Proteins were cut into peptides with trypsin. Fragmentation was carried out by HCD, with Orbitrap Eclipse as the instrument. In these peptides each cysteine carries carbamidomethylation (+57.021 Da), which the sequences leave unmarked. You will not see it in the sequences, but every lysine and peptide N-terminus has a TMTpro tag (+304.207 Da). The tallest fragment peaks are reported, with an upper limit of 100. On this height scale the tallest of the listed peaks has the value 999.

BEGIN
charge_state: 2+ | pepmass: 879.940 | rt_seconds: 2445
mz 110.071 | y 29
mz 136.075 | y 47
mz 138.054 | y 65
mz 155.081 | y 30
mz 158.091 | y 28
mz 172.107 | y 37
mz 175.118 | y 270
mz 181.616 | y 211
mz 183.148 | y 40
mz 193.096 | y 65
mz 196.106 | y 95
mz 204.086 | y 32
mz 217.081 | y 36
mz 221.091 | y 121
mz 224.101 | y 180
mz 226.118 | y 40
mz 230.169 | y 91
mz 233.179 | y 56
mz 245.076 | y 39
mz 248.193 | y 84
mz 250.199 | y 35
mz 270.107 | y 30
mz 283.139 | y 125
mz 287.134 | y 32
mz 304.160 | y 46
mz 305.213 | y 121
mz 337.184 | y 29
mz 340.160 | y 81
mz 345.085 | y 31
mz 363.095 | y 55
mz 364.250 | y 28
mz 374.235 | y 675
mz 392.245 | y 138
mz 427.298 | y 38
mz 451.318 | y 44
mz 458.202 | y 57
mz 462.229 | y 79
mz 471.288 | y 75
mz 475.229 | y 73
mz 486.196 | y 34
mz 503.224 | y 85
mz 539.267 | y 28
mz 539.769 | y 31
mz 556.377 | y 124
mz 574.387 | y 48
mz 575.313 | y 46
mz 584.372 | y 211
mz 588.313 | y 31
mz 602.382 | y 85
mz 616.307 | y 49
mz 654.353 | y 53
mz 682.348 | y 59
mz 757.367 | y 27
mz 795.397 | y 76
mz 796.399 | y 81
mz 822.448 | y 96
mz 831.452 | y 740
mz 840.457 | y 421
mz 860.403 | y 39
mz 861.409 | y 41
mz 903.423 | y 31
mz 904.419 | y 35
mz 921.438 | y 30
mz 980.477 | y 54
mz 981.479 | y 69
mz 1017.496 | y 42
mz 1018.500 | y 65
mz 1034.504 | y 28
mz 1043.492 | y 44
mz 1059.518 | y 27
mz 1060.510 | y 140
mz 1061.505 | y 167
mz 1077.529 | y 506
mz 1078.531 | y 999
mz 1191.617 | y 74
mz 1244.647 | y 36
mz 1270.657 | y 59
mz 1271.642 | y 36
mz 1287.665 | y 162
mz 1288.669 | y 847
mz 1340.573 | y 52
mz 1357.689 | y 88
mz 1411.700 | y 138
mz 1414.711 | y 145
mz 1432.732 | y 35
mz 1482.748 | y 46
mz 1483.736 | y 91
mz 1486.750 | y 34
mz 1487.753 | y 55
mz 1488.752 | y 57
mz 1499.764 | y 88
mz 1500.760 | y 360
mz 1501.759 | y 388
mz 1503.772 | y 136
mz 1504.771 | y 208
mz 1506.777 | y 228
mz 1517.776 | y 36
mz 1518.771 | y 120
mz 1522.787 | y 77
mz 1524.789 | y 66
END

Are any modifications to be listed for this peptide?
Yes, the peptide carries phosphorylation on S1.

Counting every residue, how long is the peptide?
13 residues long.

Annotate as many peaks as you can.
  1077.529 y10
  175.118 y1
  584.372 b3-H3PO4
  1061.505 y10-NH3 isotope
  1287.665 y12
  1060.510 y10-NH3
  305.213 tag ion
  462.229 y4
  795.397 y7
  471.288 b2-H3PO4
  682.348 b3
  980.477 y9
  654.353 a3
  136.075 immonium Y
  575.313 y5
  304.160 y2
  287.134 y2-NH3
  539.769 y10++ isotope
  158.091 y1-NH3
  539.267 y10++
  1059.518 y10-H2O

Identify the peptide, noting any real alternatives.
* S[Phospho]PIPGQGYLGTER	99%

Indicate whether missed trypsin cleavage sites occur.
None.

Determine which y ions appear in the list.
y1, y2, y4, y5, y7, y9, y10 and y12.

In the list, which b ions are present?
b3.

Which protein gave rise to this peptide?
Nuclear receptor corepressor 1 (NCOR1, O75376), residues 2337 to 2349.